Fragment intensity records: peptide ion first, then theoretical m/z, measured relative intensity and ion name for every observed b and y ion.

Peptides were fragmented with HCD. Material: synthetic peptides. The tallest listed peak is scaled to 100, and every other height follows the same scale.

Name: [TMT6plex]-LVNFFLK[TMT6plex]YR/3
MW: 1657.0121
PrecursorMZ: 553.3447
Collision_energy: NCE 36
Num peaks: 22
175.119 83 y1
338.182 14 y2
343.254 48 b1
348.224 5 y3²⁺
404.766 10 y4²⁺
442.323 38 b2
478.300 10 y5²⁺
551.834 10 y6²⁺
556.366 100 b3
608.856 38 y7²⁺
658.390 83 y8²⁺
660.926 86 b7²⁺
695.440 17 y3
703.434 86 b4
742.458 60 b8²⁺
808.524 19 y4
850.502 40 b5
955.593 14 y5
963.586 12 b6
1102.661 10 y6
1216.704 19 y7
1315.772 14 y8

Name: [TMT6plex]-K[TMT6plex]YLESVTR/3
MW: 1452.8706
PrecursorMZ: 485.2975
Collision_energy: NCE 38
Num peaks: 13
175.119 99 y1
276.167 5 y2
375.235 6 y3
375.749 28 b2²⁺
432.291 26 b3²⁺
462.267 43 y4
496.813 100 b4²⁺
540.329 100 b5²⁺
589.863 51 b6²⁺
591.310 9 y5
640.387 47 b7²⁺
704.394 6 y6
1079.650 5 b5

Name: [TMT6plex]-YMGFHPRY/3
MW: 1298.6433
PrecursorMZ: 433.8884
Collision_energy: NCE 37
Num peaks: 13
182.081 3 y1
286.651 5 y4²⁺
338.182 7 y2
393.234 39 b1
435.235 91 y3
524.274 36 b2
572.294 17 y4
581.295 100 b3
719.362 3 y5
728.364 24 b4
776.384 8 y6
865.423 1 b5
907.424 4 y7

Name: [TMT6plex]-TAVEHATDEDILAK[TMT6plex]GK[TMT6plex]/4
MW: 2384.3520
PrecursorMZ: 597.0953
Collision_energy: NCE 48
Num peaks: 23
331.218 31 b1
376.276 15 y1
384.216 52 b5²⁺
395.781 5 y3²⁺
402.255 86 b2
419.735 6 b6²⁺
431.300 12 y4²⁺
433.297 30 y2
470.258 2 b7²⁺
487.842 11 y5²⁺
501.323 72 b3
527.772 5 b8²⁺
544.384 8 y6²⁺
601.897 2 y7²⁺
630.366 100 b4
649.807 3 b10²⁺
666.419 2 y8²⁺
723.932 2 y9²⁺
767.425 3 b5
774.456 2 y10²⁺
790.555 3 y3
861.592 4 y4
974.676 2 y5

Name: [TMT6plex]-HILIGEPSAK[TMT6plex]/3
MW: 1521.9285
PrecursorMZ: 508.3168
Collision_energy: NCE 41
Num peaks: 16
184.118 2 b1²⁺
240.660 6 b2²⁺
297.202 8 b3²⁺
316.202 15 y4²⁺
367.229 91 b1
376.276 34 y1
382.255 2 b5²⁺
447.313 41 y2
480.313 100 b2
534.345 77 y3
593.397 60 b3
631.398 55 y4
706.481 9 b4
763.503 12 b5
817.462 6 y6
892.545 5 b6

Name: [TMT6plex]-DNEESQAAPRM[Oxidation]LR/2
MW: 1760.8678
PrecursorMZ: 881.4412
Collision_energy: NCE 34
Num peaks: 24
175.119 25 y1
288.203 9 y2
345.197 21 b1
435.238 4 y3
459.240 5 b2
523.282 5 y9²⁺
587.803 5 y10²⁺
588.283 18 b3
652.325 1 y11²⁺
664.326 5 b10²⁺
688.392 4 y5
709.346 100 y12²⁺
717.325 22 b4
737.843 2 b11²⁺
759.429 3 y6
794.385 8 b12²⁺
804.357 6 b5
830.466 2 y7
932.416 5 b6
1003.453 6 b7
1045.557 4 y9
1074.490 10 b8
1174.600 2 y10
1417.685 2 y12

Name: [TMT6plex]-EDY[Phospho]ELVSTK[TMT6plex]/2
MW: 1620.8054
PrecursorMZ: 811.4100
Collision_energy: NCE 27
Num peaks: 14
359.213 42 b1
376.276 52 y1
474.240 80 b2
477.323 32 y2
564.355 100 y3
663.424 31 y4
717.269 10 b3
776.508 24 y5
846.312 28 b4
905.551 7 y6
959.396 22 b5
1058.464 46 b6
1148.580 32 y7
1263.607 12 y8

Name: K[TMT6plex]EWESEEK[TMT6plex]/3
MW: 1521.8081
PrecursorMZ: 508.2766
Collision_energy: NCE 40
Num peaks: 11
244.158 3 b2²⁺
337.197 2 b3²⁺
376.276 63 y1
401.718 2 b4²⁺
487.308 100 b2
505.318 55 y2
634.361 15 y3
673.387 27 b3
721.393 33 y4
802.430 7 b4
850.436 5 y5

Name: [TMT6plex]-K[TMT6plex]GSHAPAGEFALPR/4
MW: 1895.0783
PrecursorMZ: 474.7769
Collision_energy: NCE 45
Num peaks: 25
175.119 31 y1
272.172 36 y2
290.185 7 b4³⁺
294.218 3 b1²⁺
313.864 2 b5³⁺
322.728 10 b2²⁺
366.244 58 b3²⁺
385.256 15 y3
434.774 100 b4²⁺
456.293 65 y4
470.292 42 b5²⁺
518.819 4 b6²⁺
554.337 4 b7²⁺
582.848 4 b8²⁺
587.428 4 b1
603.361 26 y5
644.450 3 b2
647.369 2 b9²⁺
731.482 9 b3
732.404 4 y6
789.425 18 y7
860.462 18 y8
868.541 6 b4
939.578 3 b5
957.515 5 y9